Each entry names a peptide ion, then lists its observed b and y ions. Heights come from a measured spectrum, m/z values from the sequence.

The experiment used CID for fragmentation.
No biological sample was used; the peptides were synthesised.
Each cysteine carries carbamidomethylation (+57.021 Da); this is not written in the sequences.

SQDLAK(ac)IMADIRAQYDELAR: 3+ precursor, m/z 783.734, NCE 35
331.125 8 b3
444.209 3 b4
488.283 5 y4
515.246 3 b5
561.289 16 y9²⁺
603.310 2 y5
617.831 22 y10²⁺
675.344 18 y11²⁺
685.352 8 b6
692.866 3 b12²⁺
710.863 24 y12²⁺
728.385 1 b13²⁺
766.373 9 y6
776.383 33 y13²⁺
798.436 5 b7
832.925 29 y14²⁺
894.432 1 y7
917.978 58 y15²⁺
929.476 4 b8
931.459 2 b16²⁺
953.496 66 y16²⁺
965.469 3 y8
1000.513 3 b9
1010.038 28 y17²⁺
1052.523 3 b18²⁺
1067.552 100 y18²⁺
1115.540 4 b10
1228.624 2 b11
1234.654 1 y10

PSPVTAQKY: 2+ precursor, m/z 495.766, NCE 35
182.081 10 y1
185.092 29 b2
282.145 1 b3
310.176 7 y2
355.198 2 y6²⁺
381.213 11 b4
403.724 70 y7²⁺
405.229 8 b8²⁺
438.235 6 y3
447.240 9 y8²⁺
482.261 10 b5
509.272 6 y4
553.298 4 b6
610.320 23 y5
681.357 13 b7
709.388 4 y6
806.441 100 y7
809.452 18 b8
893.473 6 y8

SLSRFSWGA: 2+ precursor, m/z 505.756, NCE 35
147.076 10 y2
201.123 24 b2
288.155 2 b3
333.156 33 y3
405.698 7 y7²⁺
420.188 9 y4
432.722 20 b7²⁺
444.257 19 b4
461.233 70 b8²⁺
462.240 29 y8²⁺
567.256 10 y5
591.325 14 b5
678.357 48 b6
723.357 6 y6
810.389 100 y7
864.436 75 b7
921.458 5 b8

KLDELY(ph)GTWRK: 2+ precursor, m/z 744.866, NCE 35
242.186 3 b2
300.174 1 b5²⁺
303.214 3 y2
357.213 18 b3
486.256 7 b4
489.293 6 y3
500.723 37 b8²⁺
502.242 5 y7²⁺
566.763 3 y8²⁺
590.341 8 y4
593.763 3 b9²⁺
599.340 14 b5
624.276 21 y9²⁺
647.362 18 y5
671.813 34 b10²⁺
680.818 100 y10²⁺
842.370 9 b6
890.392 14 y6
899.391 2 b7
1000.439 2 b8
1003.476 12 y7
1132.519 9 y8
1186.518 4 b9
1247.546 8 y9
1342.619 4 b10
1360.630 5 y10

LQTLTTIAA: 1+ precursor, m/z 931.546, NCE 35
456.282 3 b4
476.271 5 y5
557.329 6 b5
589.356 3 y6
658.377 18 b6
690.403 6 y7
771.461 100 b7
818.462 2 y8
842.498 43 b8

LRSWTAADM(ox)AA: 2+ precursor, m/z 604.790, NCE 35
270.192 8 b2
308.127 7 y3
357.224 5 b3
358.198 3 b6²⁺
423.154 22 y4
451.230 3 b8²⁺
494.192 22 y5
524.748 47 b9²⁺
543.304 23 b4
548.248 18 y10²⁺
560.266 100 b10²⁺
565.229 25 y6
644.352 23 b5
666.276 13 y7
715.389 35 b6
786.426 53 b7
852.356 3 y8
901.453 22 b8
939.388 12 y9
1048.488 18 b9

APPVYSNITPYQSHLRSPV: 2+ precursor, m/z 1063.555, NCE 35
365.218 2 b4
458.272 11 y4
528.282 7 b5
543.788 3 y9²⁺
571.356 13 y5
592.315 1 y10²⁺
615.314 5 b6
708.415 9 y6
729.357 5 b7
756.402 1 y13²⁺
778.381 2 b14²⁺
795.447 23 y7
799.918 3 y14²⁺
834.923 1 b15²⁺
842.441 27 b8
881.450 9 y15²⁺
912.973 44 b16²⁺
923.506 6 y8
930.984 1 y16²⁺
943.488 30 b9
956.489 68 b17²⁺
979.510 35 y17²⁺
1005.016 5 b18²⁺
1028.036 40 y18²⁺
1040.541 3 b10
1086.569 3 y9
1183.622 100 y10
1203.604 3 b11
1284.670 68 y11
1331.663 6 b12
1397.754 10 y12
1418.695 2 b13
1511.797 10 y13
1555.754 6 b14
1598.828 17 y14
1668.838 9 b15
1761.892 7 y15
1860.960 3 y16
1958.013 8 y17